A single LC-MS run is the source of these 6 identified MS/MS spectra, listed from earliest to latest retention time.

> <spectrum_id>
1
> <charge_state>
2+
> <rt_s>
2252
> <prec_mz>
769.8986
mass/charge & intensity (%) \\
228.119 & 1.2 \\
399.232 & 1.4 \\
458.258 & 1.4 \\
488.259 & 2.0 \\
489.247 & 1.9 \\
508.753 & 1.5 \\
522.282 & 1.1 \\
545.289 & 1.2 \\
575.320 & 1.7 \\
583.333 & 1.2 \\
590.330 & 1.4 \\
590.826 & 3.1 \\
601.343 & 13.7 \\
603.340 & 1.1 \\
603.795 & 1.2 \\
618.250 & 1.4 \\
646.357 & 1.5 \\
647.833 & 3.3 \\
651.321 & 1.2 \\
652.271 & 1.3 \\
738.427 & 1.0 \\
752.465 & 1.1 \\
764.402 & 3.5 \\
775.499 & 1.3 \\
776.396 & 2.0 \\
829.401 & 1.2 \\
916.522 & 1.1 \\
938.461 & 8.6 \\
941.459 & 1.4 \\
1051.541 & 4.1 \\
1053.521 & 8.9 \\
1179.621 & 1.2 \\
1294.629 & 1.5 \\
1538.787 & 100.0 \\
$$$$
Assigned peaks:
575.320 → y6
646.357 → y7 +A
938.461 → y9 +YE
1051.541 → y10 +L
1179.621 → y11 +K
590.330 → y11++
647.833 → y12++ +D
488.259 → b4
601.343 → b5 +L
764.402 → b6 +Y
583.333 → b5-H2O
1538.787 → precursor
Proposed peptide: MIDKLYEASNAGVK 99%

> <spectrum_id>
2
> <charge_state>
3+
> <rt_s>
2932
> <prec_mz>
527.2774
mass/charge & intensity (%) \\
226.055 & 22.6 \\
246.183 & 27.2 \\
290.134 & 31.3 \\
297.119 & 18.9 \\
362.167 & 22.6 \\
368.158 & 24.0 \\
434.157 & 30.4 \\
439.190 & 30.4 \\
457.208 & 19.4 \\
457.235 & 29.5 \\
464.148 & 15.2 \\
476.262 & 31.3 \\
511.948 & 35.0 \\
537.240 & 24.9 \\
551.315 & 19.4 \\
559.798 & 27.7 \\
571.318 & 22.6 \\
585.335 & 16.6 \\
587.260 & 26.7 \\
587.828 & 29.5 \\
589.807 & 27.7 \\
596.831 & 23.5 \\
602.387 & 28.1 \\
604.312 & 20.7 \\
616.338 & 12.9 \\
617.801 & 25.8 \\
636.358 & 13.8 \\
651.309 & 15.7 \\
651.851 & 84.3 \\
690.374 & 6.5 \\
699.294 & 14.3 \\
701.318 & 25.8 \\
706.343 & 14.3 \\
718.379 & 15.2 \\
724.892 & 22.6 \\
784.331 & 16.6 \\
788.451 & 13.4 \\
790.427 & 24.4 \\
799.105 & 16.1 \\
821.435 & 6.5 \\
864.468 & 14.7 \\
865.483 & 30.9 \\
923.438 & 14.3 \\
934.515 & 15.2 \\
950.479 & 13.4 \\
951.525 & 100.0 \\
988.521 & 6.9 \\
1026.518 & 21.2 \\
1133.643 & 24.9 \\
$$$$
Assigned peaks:
246.183 → y2 +VK
602.387 → y5 +KVE
864.468 → y7 +FD
951.525 → y8 +S
476.262 → y8++
596.831 → y11++ +GAI
724.892 → y13++ +QQ
559.798 → y10-NH3++
587.828 → y11-H2O++
651.851 → y12-H2O++
Proposed peptide: MQQGAISFDKVEVK 90%

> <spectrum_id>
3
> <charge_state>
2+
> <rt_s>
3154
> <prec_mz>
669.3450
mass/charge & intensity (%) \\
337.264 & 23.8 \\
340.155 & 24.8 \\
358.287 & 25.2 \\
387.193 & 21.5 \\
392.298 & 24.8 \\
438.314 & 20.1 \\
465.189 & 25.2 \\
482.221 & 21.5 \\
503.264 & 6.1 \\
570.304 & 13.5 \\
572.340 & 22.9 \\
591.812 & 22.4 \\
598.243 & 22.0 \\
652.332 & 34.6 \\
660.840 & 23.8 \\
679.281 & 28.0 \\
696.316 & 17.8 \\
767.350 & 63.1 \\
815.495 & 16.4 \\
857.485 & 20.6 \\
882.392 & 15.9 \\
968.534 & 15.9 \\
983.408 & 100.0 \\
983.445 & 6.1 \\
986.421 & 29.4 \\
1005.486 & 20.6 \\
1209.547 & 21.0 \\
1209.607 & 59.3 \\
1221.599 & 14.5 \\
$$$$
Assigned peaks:
482.221 → y3 +FC[Carbamidomethyl]R
696.316 → y5 +VD
767.350 → y6 +A
882.392 → y7 +D
983.408 → y8 +T
1209.607 → y10 +LL
465.189 → y3-NH3
679.281 → y5-NH3
340.155 → y5-NH3++
337.264 → b3-H2O
438.314 → b4-H2O
660.840 → precursor-NH3++
Proposed peptide: KLLTDAVDFC[Carbamidomethyl]R 99%

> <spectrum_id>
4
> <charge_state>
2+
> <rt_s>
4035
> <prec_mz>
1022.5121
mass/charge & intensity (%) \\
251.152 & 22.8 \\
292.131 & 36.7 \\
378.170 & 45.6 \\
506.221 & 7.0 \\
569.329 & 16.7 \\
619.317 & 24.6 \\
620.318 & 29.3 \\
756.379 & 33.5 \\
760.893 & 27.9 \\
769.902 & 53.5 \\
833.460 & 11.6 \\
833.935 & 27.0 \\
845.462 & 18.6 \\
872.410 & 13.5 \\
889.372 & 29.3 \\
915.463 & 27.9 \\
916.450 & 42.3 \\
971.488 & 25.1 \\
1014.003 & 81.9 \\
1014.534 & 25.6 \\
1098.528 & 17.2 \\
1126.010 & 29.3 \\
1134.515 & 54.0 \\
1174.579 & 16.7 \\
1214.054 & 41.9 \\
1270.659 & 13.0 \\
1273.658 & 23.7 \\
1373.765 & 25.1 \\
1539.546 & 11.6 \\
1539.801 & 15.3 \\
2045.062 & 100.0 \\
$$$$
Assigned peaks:
619.317 → y5
756.379 → y6 +H
833.935 → y15++
915.463 → y16++ +Y
378.170 → b3 +DVY
506.221 → b4 +Q
769.902 → b14++
760.893 → b14-H2O++
1014.003 → precursor-NH3++
569.329 → int(PTASIV)
Proposed peptide: DVYQPTASIVVDHLNMNK 90%

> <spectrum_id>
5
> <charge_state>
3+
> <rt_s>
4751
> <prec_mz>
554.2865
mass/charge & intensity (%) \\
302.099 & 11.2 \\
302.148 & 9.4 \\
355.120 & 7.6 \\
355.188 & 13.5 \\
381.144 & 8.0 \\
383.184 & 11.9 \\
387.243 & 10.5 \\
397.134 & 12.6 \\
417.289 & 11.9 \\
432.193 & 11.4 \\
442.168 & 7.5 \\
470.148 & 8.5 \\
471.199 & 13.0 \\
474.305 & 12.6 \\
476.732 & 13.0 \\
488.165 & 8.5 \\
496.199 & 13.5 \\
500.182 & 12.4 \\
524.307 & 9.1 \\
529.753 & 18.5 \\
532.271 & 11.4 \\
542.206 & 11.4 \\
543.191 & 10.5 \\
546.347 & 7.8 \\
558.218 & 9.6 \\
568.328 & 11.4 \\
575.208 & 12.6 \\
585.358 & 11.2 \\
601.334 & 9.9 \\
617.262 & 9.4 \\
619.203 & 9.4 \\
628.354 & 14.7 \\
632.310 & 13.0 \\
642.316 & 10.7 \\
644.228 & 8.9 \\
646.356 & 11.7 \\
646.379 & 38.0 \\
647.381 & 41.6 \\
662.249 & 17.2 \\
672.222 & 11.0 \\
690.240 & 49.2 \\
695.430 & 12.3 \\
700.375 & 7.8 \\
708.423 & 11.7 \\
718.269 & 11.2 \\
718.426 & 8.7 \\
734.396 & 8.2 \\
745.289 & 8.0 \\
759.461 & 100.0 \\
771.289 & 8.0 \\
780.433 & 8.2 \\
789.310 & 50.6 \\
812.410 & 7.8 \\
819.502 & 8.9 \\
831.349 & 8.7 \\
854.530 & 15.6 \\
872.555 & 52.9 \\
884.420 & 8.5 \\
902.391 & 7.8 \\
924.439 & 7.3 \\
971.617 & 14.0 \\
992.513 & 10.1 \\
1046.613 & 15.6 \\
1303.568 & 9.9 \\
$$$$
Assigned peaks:
646.379 → y6
759.461 → y7 +L
872.555 → y8 +I
971.617 → y9 +V
302.099 → b3 +DGE
488.165 → b5 +AD
619.203 → b6 +M
690.240 → b7 +A
789.310 → b8 +V
902.391 → b9 +I
854.530 → y8-H2O
470.148 → b5-H2O
662.249 → a7
Proposed peptide: DGEADMAVILTEGIVK 90%

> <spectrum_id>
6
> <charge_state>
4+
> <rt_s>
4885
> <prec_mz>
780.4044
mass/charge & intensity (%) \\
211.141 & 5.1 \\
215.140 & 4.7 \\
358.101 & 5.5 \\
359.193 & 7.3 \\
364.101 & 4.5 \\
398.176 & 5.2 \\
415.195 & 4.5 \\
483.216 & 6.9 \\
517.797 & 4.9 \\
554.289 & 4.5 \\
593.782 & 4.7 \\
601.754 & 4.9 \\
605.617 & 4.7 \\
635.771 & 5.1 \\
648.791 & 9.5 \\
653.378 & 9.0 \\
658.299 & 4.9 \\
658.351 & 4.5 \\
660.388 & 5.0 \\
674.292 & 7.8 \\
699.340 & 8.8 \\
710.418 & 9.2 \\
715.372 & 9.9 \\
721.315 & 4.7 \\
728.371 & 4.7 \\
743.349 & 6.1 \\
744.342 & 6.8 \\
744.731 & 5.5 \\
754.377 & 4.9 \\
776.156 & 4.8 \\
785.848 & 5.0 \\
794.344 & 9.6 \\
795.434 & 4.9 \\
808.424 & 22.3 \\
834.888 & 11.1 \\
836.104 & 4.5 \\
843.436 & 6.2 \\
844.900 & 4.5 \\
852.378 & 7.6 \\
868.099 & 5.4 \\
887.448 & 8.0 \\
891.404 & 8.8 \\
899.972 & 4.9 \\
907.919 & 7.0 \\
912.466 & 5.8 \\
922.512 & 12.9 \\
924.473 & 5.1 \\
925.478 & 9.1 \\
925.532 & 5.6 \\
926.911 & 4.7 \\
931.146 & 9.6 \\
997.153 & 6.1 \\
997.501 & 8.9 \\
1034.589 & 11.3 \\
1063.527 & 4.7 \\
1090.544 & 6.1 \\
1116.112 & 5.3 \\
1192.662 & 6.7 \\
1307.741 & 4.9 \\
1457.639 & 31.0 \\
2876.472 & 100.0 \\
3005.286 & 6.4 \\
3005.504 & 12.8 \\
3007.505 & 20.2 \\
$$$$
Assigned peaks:
808.424 → y6
1034.589 → y8 +IL
517.797 → y8++
1192.662 → y10 +GT
653.378 → y11++ +L
1116.112 → y20++
2876.472 → y27
3005.504 → y28 +E
794.344 → b16++
648.791 → b13-H2O++
1090.544 → b22-H2O++
215.140 → a2
776.156 → precursor-NH3++++
Proposed peptide: IESGLNC[Carbamidomethyl]GGHAFATDGLLLGTILEEFKQK 90%

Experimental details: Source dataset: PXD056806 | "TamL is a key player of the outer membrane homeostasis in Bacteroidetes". Sample origin: Flavobacterium johnsoniae. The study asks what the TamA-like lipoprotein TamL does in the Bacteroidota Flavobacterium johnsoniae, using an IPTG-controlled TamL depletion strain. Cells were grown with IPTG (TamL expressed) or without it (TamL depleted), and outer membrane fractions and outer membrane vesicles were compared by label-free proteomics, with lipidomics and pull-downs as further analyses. Recorded for this sample: medium: CYE medium. Digestion: trypsin. The spectra were recorded on timsTOF Pro.